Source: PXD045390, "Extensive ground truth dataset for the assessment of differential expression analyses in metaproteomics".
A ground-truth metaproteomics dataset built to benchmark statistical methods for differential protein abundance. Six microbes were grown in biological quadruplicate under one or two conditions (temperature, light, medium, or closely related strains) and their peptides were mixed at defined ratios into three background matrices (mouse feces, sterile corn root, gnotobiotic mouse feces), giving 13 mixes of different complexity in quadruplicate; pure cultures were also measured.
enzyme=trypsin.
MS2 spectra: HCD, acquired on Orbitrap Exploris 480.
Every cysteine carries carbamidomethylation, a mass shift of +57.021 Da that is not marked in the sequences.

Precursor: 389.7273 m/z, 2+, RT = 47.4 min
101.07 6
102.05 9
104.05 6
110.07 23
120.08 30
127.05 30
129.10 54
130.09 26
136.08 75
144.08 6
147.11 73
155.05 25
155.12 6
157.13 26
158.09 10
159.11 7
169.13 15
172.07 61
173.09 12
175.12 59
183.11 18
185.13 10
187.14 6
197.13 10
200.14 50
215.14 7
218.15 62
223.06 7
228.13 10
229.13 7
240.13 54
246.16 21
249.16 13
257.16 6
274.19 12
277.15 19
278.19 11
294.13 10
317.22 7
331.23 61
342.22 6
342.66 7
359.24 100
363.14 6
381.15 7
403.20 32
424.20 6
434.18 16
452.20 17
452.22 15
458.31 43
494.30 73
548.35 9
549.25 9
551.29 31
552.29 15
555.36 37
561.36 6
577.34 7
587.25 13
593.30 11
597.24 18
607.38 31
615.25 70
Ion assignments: 129.10 y1-H2O, 130.09 y1-NH3, 136.08 Imm-Y, 144.08 a2, 147.11 y1, 155.05 b2-NH3, 172.07 b2, 200.14 y2-H2O, 218.15 y2, 257.16 a3, 331.23 y3, 494.30 y4, 607.38 y5
Proposed peptide: GNIYLAK
Certainty: 0.98
PTMs: none
Precursor mass error: +2.0 ppm
Bonds covered: 5 of 6
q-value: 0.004
Another precursor seems to contribute: EGHGAYPVLAR/3 at m/z 390.54, with 175.12 y1, 246.16 y2, 359.24 y3, 381.15 b4, 458.31 y4, 555.36 y5, 615.25 b6